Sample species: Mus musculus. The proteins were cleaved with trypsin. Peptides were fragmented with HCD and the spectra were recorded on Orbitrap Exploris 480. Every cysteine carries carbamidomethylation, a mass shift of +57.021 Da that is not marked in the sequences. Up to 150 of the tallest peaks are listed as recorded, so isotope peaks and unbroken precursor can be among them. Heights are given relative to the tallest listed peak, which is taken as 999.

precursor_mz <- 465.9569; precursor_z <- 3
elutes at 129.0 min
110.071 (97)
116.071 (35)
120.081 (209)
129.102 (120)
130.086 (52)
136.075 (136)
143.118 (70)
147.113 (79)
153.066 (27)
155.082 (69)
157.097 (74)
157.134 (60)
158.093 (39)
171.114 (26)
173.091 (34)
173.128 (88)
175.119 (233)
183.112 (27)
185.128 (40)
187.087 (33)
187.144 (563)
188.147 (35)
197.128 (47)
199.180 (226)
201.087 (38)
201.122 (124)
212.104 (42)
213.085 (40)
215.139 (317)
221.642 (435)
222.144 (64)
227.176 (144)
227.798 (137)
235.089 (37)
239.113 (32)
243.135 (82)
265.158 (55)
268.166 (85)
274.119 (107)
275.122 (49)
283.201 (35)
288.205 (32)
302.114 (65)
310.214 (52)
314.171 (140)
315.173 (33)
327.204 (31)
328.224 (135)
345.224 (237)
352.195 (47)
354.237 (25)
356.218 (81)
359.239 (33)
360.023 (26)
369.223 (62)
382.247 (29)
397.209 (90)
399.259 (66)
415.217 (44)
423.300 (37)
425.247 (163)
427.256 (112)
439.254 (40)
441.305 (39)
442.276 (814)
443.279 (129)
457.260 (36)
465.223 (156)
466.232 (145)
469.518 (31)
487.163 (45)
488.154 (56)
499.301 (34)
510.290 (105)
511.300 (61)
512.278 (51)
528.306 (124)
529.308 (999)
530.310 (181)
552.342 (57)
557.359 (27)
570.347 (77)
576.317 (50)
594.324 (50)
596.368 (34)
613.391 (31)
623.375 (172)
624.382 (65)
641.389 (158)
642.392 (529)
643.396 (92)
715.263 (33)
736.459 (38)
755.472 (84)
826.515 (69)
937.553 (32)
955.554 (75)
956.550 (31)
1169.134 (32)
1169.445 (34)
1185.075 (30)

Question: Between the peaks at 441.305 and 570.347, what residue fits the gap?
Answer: The spacing of 129.042 matches glutamate (E), whose residue mass is 129.043.

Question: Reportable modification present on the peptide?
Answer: Modifications to report: none.

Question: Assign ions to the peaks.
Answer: {"529.308": "y5", "442.276": "y4", "187.144": "a2", "642.392": "y6", "221.642": "y4^2", "215.139": "b2", "345.224": "y3", "175.119": "y1", "199.180": "internal LL-CO", "530.310": "y5 13C", "623.375": "b6-H2O", "425.247": "y4-NH3", "641.389": "b6", "227.176": "internal LL", "314.171": "internal LEA", "328.224": "b3", "443.279": "y4 13C", "201.122": "internal IS", "427.256": "internal LLEA", "643.396": "y6 13C", "173.128": "internal IS-CO", "268.166": "internal PGL", "755.472": "y7", "243.135": "internal LE", "356.218": "internal LLE", "570.347": "b5", "955.554": "y9", "143.118": "internal GL-CO", "826.515": "y8", "155.082": "internal PG", "624.382": "b6-H2O 13C", "222.144": "y4^2 13C", "511.300": "y5-H2O", "157.134": "internal AL-CO", "552.342": "b5-H2O", "265.158": "y5^2", "310.214": "b3-H2O", "512.278": "y5-NH3", "197.128": "b2-H2O", "185.128": "internal AL", "158.093": "y1-NH3", "441.305": "b4", "201.087": "internal EA", "736.459": "b7-H2O", "423.300": "b4-H2O", "188.147": "a2 13C", "173.091": "internal EA-CO", "315.173": "internal LEA 13C", "288.205": "y2", "937.553": "y9-H2O", "956.550": "y9 13C", "613.391": "a6", "183.112": "internal IS-H2O", "171.114": "internal GL"}

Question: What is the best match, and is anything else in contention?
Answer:
- TLLLEALISPGLR: secure, 99%

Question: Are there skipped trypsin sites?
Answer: Zero.

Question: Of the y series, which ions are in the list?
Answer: y1, y2, y3, y4, y5, y6, y7, y8 and y9.

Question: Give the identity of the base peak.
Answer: Ion y5 is the peak at m/z 529.308: the last 5 residues (SPGLR), charge 1+.

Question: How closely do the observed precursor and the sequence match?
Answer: Error in ppm: -0.6 (calculated m/z 465.9572).